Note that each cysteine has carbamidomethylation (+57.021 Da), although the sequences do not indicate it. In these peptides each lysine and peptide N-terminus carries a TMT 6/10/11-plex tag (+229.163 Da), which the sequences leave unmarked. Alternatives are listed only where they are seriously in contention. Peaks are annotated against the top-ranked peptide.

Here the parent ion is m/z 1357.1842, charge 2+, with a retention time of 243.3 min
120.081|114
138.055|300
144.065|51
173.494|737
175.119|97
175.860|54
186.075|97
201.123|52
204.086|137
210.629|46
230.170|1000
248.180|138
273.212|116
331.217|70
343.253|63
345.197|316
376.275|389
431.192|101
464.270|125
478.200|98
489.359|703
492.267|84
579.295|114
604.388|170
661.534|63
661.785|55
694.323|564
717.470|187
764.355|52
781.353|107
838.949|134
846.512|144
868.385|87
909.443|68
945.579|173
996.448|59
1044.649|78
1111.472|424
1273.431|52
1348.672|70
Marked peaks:
y1 +K	376.275
y2 +L	489.359
y3 +D	604.388
y4 +L	717.470
y5 +E	846.512
y6 +V	945.579
y7 +V	1044.649
b1 +D	345.197
b2 +F	492.267
b3 +S	579.295
b4 +D	694.323
b5 +S	781.353
b6 +S	868.385
b7 +Q	996.448
b8 +D	1111.472
a2	464.270
precursor-NH3(2+)	1348.672
int PDFA	431.192
imm F	120.081
cleaved tag	230.170
Candidates:
1. DFSDSSQDPDFAQVVELDLK (prob. 99%)
Modified residues: only the fixed ones
Molecular formula: C114[13C]8H187N25[15N]2O42
Mass error: +0.1 ppm
Share of listed intensity explained: 67%
Cleavages seen: 15 of 19

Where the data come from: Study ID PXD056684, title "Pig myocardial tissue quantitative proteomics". organism=Sus scrofa domesticus. Recorded for this sample: strain: Large White; material: myocardial tissue. Enzymatic digestion was performed using trypsin. Recorded with HCD fragmentation (instrument: Orbitrap Fusion).